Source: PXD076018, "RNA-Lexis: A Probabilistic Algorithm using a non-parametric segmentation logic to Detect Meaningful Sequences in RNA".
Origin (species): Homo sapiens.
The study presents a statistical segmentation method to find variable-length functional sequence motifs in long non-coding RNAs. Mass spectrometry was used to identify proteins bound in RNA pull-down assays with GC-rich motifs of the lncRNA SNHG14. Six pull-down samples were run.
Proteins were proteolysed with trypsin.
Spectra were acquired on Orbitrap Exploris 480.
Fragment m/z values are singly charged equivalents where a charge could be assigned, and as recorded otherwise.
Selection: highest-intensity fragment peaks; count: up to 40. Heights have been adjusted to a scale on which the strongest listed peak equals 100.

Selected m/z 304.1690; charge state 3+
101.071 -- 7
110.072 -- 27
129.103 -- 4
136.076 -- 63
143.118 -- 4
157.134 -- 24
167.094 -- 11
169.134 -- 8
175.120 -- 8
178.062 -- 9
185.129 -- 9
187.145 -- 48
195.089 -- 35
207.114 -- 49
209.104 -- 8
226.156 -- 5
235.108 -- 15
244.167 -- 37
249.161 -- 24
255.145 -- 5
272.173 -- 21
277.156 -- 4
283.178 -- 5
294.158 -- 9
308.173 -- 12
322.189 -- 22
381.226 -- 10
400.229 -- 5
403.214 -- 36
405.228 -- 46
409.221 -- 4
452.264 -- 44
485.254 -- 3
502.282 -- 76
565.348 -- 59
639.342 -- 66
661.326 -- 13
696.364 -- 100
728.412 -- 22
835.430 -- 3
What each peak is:
110.072	immonium H
167.094	internal-GH-28
175.120	y1
187.145	a2
195.089	internal-GH
244.167	a3
255.145	y2-17
272.173	y2
294.158	internal-GHV
308.173	internal-LGH
381.226	a4
403.214	y3
405.228	y7^2+
409.221	b4
485.254	y4-17
502.282	y4
639.342	y5
696.364	y6
Suggested sequence: TLGHVMPR, 0.99
Modified residues: none | Calculated mass: 909.4855 Da | Precursor mass error: -0.3 ppm | Intensity explained: 58% | Cleavages seen: 7 of 7 | Protein match: 5'-3' exoribonuclease 2 (XRN2, Q9H0D6) | Location: 817-824 | Protein's organism: Homo sapiens | Precursor neutral mass: 909.485 Da